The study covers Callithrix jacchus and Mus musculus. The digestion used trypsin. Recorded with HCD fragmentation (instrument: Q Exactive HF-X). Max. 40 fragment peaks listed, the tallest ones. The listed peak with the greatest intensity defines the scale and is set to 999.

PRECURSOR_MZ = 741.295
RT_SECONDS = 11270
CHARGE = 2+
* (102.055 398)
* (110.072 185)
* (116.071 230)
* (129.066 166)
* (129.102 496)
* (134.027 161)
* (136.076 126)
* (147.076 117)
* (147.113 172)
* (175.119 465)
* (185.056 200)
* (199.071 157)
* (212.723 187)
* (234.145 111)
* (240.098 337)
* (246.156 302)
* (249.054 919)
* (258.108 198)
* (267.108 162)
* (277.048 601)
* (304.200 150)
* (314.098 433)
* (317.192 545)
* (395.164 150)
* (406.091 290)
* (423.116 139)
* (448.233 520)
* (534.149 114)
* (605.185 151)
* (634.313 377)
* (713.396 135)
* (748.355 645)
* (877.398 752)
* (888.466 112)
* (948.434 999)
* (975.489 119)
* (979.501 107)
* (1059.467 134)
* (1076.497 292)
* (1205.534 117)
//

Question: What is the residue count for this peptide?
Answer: Length: 12 residues.

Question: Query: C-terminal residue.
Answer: R (arginine).

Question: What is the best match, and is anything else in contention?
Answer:
* DC[Carboxymethyl]EQAENWMAAR (near certain)

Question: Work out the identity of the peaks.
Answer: y_8 948.434 | a_2 249.054 | y_7 877.398 | y_6 748.355 | b_2 277.048 | y_3 317.192 | y_4 448.233 | y_1 175.119 | Imm-E 102.055 | y_5 634.313 | EQ-H2O internal 240.098 | y_2 246.156 | y_9 1076.497 | b_3 406.091 | EQ internal 258.108 | b_5 605.185 | y_9-NH3 1059.467 | y_10 1205.534 | b_4 534.149

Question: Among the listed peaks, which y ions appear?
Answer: y1, y2, y3, y4, y5, y6, y7, y8, y9 and y10.